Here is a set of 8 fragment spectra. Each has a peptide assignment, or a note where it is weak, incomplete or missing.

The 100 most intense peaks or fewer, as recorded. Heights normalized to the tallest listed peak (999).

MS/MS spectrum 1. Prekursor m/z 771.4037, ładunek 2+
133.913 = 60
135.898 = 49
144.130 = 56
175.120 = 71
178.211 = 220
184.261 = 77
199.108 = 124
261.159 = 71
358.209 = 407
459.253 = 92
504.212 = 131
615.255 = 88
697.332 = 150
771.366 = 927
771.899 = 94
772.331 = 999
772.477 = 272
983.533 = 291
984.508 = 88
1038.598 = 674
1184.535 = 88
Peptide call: TPSAM[Oxidation]PQLAAVTPNK
ID confidence: fairly high
Chemical formula: C66H112N18O22S
Intensity explained: 30%
Protein match: Activating transcription factor 7-interacting protein 1 (LOC113498087, A0A7E5VZQ0)
Protein positions: 640-654
Peak labels: 1038.60 [y10+], 358.21 [y3+], 504.21 [b5+], 199.11 [b2+], 459.25 [y4+], 261.16 [y2+]

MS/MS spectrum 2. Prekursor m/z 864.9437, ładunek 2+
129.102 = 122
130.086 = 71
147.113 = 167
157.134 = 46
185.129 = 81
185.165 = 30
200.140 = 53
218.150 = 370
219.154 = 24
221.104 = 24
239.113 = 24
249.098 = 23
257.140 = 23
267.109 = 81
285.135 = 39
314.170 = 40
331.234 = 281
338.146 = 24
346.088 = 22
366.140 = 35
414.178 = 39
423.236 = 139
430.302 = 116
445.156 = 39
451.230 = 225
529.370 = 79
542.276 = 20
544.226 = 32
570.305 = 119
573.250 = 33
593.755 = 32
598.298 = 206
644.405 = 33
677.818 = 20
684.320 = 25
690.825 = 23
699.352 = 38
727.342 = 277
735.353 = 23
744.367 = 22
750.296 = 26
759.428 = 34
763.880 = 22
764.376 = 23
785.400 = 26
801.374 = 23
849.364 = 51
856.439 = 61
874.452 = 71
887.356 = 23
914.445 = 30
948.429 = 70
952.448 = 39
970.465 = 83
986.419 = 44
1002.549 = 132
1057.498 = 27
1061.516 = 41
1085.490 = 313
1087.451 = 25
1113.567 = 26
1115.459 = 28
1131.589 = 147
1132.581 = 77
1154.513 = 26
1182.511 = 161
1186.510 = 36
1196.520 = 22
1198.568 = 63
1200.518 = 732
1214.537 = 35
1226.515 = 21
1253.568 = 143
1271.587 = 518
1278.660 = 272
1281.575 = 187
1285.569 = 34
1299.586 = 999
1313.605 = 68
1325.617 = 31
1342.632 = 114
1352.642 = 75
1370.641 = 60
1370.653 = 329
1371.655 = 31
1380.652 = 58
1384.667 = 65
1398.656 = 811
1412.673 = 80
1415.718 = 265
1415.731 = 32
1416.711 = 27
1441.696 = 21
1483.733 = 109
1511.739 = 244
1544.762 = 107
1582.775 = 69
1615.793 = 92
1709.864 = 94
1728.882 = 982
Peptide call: LAEHFEKDDDVVIAK
ID confidence: high
Chemical formula: C77H121N19O26
Intensity explained: 83%
Protein match: Protein disulfide-isomerase (LOC113501048, A0A7E5WAY7)
Protein positions: 408-422
Peak labels: 1299.59 [b11+], 1728.88 [precursor+], 1398.66 [b12+], 1200.52 [b10+], 1271.59 [a11+], 218.15 [y2+], 1370.65 [a12+], 1085.49 [b9+], 331.23 [y3+], 727.34 [b6+], 1278.66 [y11+], 1415.72 [y12+], 1511.74 [b13+], 451.23 [b4+], 598.30 [b5+], 1281.58 [b11-H2O+], 147.11 [y1+], 1182.51 [b10-H2O+], 1131.59 [y10+], 423.24 [a4+], 1002.55 [y9+], 129.10 [y1-H2O+], 570.31 [a5+], 430.30 [y4+], 1544.76 [y13+], 1615.79 [y14+], 970.47 [b8+], 267.11 [int. EH], 185.13 [b2+], 529.37 [y5+], 130.09 [y1-NH3+], 874.45 [y8+], 1582.78 [b14+], 856.44 [precursor-NH3++], 1380.65 [b12-H2O+], 200.14 [y2-H2O+], 157.13 [a2+], 314.17 [b3+], 414.18 [int. EHF], 285.14 [int. HF], 952.45 [b8-H2O+], 445.16 [int. DDDV], 699.35 [y12-H2O++], 759.43 [y7+], 1371.66 [a12+ isotope], 1057.50 [a9+], 1416.71 [y12+ isotope], 338.15 [int. AEH], 219.15 [y2+ isotope], 239.11 [int. EH-CO], 249.10 [int. EH-H2O], 257.14 [int. HF-CO], 690.83 [b12-H2O++], 764.38 [y13-NH3++], 346.09 [int. DDD], 763.88 [y13-H2O++], 542.28 [int. HFEK]

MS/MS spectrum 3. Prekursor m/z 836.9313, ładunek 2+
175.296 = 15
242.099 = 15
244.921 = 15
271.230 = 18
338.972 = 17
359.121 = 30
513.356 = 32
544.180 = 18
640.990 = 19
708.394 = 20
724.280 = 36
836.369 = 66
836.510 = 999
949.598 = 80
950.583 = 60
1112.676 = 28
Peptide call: TTDENYIPPEIRPK
ID confidence: low
Peak labels: 949.60 [y8+], 724.28 [b6+], 513.36 [y4+], 359.12 [int. DEN], 544.18 [b5-NH3+]

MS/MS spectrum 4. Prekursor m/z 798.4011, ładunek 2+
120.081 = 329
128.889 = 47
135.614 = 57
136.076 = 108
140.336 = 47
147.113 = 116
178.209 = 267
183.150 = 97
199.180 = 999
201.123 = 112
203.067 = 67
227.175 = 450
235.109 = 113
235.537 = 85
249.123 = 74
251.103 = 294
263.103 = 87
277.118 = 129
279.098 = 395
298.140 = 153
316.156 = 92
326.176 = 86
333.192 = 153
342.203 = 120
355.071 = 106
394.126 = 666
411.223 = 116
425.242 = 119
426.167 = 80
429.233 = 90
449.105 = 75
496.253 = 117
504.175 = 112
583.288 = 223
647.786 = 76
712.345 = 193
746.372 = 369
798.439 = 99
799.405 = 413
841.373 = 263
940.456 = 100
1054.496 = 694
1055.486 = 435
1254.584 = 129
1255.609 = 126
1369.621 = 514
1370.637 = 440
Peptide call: LLDSINVEESYWK
ID confidence: high
Chemical formula: C73H110N16O24
Intensity explained: 47%
Protein match: Calcyclin-binding protein (LOC113492383, A0A7E5VBK1)
Protein positions: 133-145
Peak labels: 199.18 [a2+], 1054.50 [y8+], 1369.62 [y11+], 227.18 [b2+], 251.10 [int. SY], 841.37 [y6+], 583.29 [y4+], 333.19 [y2+], 1254.58 [y10+], 342.20 [b3+], 496.25 [y3+], 147.11 [y1+], 411.22 [b4-H2O+], 201.12 [int. SI], 136.08 [imm. Y], 940.46 [y7+], 429.23 [b4+], 203.07 [int. DS]

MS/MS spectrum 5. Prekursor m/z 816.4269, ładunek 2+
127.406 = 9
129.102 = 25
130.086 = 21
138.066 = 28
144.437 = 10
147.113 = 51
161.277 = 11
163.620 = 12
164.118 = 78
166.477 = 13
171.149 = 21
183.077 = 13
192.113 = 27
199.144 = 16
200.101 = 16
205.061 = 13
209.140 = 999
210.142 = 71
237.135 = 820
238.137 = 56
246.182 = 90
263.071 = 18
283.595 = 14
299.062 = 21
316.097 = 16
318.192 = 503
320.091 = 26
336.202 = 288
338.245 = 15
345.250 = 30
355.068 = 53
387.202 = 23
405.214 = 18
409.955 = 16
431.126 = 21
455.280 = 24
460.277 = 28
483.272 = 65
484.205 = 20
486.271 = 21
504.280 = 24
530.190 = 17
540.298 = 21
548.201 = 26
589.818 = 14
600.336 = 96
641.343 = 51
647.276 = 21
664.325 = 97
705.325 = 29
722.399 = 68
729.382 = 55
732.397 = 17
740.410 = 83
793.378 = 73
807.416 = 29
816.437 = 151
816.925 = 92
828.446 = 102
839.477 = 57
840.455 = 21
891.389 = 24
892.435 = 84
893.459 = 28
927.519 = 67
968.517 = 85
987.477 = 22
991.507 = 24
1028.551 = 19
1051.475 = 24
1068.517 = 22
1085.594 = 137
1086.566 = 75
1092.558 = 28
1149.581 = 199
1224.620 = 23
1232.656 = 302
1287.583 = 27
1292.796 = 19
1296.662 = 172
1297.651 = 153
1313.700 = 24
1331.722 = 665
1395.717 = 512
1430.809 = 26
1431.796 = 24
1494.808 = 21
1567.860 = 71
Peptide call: HVVFGTVVEGM[Oxidation]DVVK
ID confidence: high
Chemical formula: C73H118N18O22S
Intensity explained: 79%
Peak labels: 209.14 [a2+], 237.14 [b2+], 1331.72 [y13-CH4SO+], 1395.72 [y13+], 318.19 [b3-H2O+], 1232.66 [y12-CH4SO+], 336.20 [b3+], 1149.58 [y11+], 1296.66 [y12+], 828.45 [y8-CH4SO+], 664.33 [y6+], 600.34 [y6-CH4SO+], 246.18 [y2+], 968.52 [b9+], 892.44 [y8+], 740.41 [b7+], 793.38 [y7+], 210.14 [a2+ isotope], 722.40 [b7-H2O+], 927.52 [y9-CH4SO+], 483.27 [b4+], 839.48 [b8+], 238.14 [b2+ isotope], 729.38 [y7-CH4SO+], 147.11 [y1+], 641.34 [b6+], 345.25 [y3+], 807.42 [precursor-H2O++], 460.28 [y4+], 1092.56 [y10+], 320.09 [int. GM[Oxidation]D], 129.10 [y1-H2O+], 991.51 [y9+], 455.28 [a4+], 1494.81 [y14+], 130.09 [y1-NH3+], 171.15 [int. VV-CO], 540.30 [b5+], 263.07 [int. M[Oxidation]D], 405.21 [int. VFGT], 199.14 [int. VV]

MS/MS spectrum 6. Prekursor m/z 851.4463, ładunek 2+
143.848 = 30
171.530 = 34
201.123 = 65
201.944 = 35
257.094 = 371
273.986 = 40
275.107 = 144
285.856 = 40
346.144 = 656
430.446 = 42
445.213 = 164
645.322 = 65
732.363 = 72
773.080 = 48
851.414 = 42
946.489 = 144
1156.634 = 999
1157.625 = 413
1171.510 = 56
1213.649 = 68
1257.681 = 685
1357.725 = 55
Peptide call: [Acetyl]-TMAVTPITLSGNLGER
ID confidence: fairly high
Chemical formula: C72H124N20O25S
Intensity explained: 77%
Protein match: Uncharacterized protein LOC113505490 (LOC113505490, A0A7E5WV35)
Protein positions: 2-17
Peak labels: 1156.63 [y11+], 1257.68 [y12+], 346.14 [b3+], 257.09 [b2-H2O+], 445.21 [b4+], 946.49 [y9+], 275.11 [b2+], 732.36 [y7+], 201.12 [int. VT]

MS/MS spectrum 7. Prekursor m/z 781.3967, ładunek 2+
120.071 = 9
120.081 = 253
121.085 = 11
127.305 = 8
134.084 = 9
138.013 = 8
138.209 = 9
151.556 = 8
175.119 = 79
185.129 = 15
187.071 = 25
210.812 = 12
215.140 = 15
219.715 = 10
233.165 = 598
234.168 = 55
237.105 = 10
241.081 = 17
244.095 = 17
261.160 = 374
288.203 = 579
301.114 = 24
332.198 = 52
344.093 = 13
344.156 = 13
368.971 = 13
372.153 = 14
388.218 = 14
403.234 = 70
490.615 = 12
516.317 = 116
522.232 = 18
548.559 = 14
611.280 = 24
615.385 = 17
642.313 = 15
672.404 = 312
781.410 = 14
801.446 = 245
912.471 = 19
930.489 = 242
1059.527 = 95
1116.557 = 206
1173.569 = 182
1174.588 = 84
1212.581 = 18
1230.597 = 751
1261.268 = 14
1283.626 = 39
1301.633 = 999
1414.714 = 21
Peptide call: FLAGGGEEEGVLDLR
ID confidence: high
Chemical formula: C68H108N18O24
Intensity explained: 94%
Protein match: Uncharacterized protein LOC113494070 (LOC113494070, A0A7E5VI54)
Protein positions: 200-214
Peak labels: 1301.63 [y13+], 1230.60 [y12+], 233.17 [a2+], 288.20 [y2+], 261.16 [b2+], 672.40 [y6+], 120.08 [imm. F], 801.45 [y7+], 930.49 [y8+], 1116.56 [y10+], 1173.57 [y11+], 516.32 [y4+], 1059.53 [y9+], 175.12 [y1+], 403.23 [y3+], 234.17 [a2+ isotope], 332.20 [b3+], 1283.63 [y13-H2O+], 187.07 [int. GE], 301.11 [int. GGGE], 1414.71 [y14+], 912.47 [y8-H2O+], 1212.58 [y12-H2O+], 244.10 [int. GGE], 615.39 [y5+], 642.31 [y13-H2O++], 185.13 [int. LA], 121.09 [imm. F isotope]

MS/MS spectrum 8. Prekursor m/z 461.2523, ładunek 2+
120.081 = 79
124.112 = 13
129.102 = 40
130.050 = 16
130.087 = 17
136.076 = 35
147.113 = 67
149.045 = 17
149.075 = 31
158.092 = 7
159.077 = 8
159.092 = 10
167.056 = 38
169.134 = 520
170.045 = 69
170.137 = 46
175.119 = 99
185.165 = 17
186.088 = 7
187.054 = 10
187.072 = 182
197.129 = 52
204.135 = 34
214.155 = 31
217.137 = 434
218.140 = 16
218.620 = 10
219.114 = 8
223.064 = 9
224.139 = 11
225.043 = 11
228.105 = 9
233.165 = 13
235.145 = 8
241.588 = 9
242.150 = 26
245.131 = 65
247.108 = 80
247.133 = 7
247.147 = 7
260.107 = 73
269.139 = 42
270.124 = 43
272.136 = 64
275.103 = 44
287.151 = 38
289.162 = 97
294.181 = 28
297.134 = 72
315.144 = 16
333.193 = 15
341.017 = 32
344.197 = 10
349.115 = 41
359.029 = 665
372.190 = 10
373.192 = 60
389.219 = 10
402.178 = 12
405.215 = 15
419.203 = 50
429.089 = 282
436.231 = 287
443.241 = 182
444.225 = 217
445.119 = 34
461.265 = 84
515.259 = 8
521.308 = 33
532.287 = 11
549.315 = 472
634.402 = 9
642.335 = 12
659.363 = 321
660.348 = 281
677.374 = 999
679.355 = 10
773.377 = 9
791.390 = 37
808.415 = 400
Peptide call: LMQLFNR
ID confidence: high
Chemical formula: C41H68N12O10S
Intensity explained: 49%
Peak labels: 677.37 [y5+], 549.32 [y4+], 217.14 [a2+], 808.42 [y6+], 436.23 [y3+], 660.35 [y5-NH3+], 175.12 [y1+], 289.16 [y2+], 120.08 [imm. F], 260.11 [int. MQ], 245.13 [b2+], 272.14 [y2-NH3+], 373.19 [b3+], 419.20 [y3-NH3+], 791.39 [y6-NH3+], 214.16 [int. QL-CO], 242.15 [int. QL], 218.14 [a2+ isotope], 532.29 [y4-NH3+], 389.22 [int. QLF], 158.09 [y1-NH3+]

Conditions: Organisms in this study: Spodoptera frugiperda and Trichoplusia ni. Proteogenomic resource study building genome assemblies and gene predictions for the insect cell lines Sf21 (Spodoptera frugiperda) and High Five (Trichoplusia ni). Deep proteomes of each cell line were acquired to validate predicted genes; there is no experimental treatment. The digesting enzyme was trypsin. Where isotope peaks gave a fragment's charge, it was converted to its singly charged m/z.